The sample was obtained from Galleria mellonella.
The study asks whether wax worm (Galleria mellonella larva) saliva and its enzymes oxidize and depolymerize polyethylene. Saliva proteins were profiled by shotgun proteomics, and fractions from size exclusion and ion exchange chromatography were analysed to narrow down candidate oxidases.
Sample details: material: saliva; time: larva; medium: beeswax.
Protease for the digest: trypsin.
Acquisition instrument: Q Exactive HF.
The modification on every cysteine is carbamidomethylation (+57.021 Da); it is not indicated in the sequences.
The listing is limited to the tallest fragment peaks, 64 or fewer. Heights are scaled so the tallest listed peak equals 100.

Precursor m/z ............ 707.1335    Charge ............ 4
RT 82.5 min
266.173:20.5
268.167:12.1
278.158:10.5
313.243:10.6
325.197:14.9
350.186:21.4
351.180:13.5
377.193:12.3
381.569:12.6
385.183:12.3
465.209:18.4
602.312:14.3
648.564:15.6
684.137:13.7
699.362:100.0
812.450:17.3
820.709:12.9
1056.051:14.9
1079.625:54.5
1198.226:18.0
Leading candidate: EACSLGAGYVALGLGTLLPAVLPPACVR, probability 60% or something else, probability 40%
Neutral mass: 2824.505 Da
Identified fragments: int. PAV at 268.167, y6(2+) at 350.186, y5 at 602.312, y6 at 699.362, y7 at 812.450